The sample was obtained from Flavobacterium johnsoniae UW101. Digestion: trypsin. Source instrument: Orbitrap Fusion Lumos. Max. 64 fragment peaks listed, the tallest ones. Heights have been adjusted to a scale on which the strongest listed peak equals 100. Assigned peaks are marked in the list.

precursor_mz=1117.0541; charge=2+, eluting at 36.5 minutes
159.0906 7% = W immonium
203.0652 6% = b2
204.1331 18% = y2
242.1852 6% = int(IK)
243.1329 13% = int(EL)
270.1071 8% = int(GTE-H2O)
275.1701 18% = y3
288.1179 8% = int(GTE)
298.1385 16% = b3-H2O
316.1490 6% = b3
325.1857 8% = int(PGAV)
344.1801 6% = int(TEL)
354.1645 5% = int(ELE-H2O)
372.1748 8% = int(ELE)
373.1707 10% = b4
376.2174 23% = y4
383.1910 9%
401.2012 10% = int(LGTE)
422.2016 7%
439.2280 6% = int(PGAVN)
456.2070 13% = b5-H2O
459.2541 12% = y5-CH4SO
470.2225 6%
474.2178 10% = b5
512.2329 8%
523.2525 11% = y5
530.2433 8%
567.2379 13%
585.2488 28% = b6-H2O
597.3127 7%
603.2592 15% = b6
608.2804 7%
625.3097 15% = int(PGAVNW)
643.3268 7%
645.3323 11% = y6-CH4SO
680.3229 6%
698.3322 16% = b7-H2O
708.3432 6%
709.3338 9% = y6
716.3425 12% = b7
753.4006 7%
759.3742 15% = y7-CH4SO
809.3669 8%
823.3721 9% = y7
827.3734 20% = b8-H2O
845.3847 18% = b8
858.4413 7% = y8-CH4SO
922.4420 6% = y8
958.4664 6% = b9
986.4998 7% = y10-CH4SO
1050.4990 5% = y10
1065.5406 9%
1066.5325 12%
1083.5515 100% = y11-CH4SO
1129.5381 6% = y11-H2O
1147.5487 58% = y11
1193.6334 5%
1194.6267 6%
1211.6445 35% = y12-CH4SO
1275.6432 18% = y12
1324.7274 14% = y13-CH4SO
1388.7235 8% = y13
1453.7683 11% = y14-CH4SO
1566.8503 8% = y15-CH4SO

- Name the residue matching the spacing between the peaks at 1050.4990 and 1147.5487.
  Gap 97.0497: proline (P), residue mass 97.0528.

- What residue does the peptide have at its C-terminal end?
  Lysine, written K.

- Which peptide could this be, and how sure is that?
  DSLGTELEIKPGAVNWM[Oxidation]TAGK
Estimated probability: 99%

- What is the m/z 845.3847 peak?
  It is b8 at m/z 845.3847: the first 8 residues (DSLGTELE), charge 1+.

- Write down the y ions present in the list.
  y2, y3, y4, y5, y6, y7, y8, y10, y11, y12 and y13.